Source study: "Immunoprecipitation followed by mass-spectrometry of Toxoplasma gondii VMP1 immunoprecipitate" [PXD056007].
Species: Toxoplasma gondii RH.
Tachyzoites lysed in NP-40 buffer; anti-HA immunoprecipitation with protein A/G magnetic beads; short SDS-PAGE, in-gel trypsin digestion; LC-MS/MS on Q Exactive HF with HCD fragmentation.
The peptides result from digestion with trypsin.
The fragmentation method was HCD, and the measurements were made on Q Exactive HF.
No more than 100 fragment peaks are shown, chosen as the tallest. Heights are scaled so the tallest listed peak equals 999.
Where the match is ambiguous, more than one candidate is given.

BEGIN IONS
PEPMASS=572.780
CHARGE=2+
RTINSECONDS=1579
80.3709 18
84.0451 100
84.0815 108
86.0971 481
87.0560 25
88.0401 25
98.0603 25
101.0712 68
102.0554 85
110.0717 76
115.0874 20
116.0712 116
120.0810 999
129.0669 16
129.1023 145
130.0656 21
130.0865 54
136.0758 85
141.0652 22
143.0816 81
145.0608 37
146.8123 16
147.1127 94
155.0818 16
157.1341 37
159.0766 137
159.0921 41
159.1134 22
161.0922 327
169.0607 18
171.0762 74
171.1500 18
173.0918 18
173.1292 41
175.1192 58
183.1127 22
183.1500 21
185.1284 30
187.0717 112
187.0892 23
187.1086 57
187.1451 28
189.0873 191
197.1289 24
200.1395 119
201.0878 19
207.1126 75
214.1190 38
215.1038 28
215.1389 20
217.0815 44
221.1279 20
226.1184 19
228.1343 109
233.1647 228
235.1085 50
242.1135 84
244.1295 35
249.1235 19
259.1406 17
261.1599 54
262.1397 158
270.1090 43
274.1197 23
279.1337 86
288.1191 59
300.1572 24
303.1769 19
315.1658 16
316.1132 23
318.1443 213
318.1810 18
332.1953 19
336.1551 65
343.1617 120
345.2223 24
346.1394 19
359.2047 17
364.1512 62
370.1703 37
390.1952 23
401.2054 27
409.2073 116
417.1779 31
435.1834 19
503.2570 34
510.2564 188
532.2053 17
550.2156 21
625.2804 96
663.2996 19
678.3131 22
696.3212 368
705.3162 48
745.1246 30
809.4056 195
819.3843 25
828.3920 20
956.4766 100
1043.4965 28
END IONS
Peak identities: y1+ +K at 147.1127, y2+ +D at 262.1397, y3+ +F at 409.2073, y4+ +T at 510.2564, y5+ +D at 625.2804, y6+ +A at 696.3212, y7+ +I at 809.4056, y8+ +F at 956.4766, y9+ +S at 1043.4965, b2+ +TS at 189.0873, b3+ +F at 336.1551, y1-H2O+ at 129.1023, y1-NH3+ at 130.0865, y2-H2O+ at 244.1295, y6-H2O+ at 678.3131, b2-H2O+ at 171.0762, b3-H2O+ at 318.1443, a2+ at 161.0922, internal IA-CO at 157.1341, internal AD-CO at 159.0766, internal IA at 185.1284, internal AD at 187.0717, internal SF-CO at 207.1126, internal DT at 217.0815, internal TF-CO at 221.1279, internal FI-CO at 233.1647, internal SF at 235.1085, internal TF at 249.1235, internal FI at 261.1599, internal ADT-H2O at 270.1090, internal ADT at 288.1191, internal IAD at 300.1572, internal FIA at 332.1953, internal DTF-H2O at 346.1394, internal DTF at 364.1512, internal IADT at 401.2054, Imm-K-NH3 at 84.0815, Imm-L/I at 86.0971, Imm-D at 88.0401, Imm-F at 120.0810
First choice: TSFIADTFDK (99%)
PTMs: none
Molecular formula: C52H77N11O18
Calculated mass: 1143.5448 Da
Share of listed intensity explained: 69%
Bonds covered: 9 of 9
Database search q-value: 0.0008
Measured neutral mass: 1143.545 Da
Specificity: one end was not made by the enzyme
Stretches of unproven order: none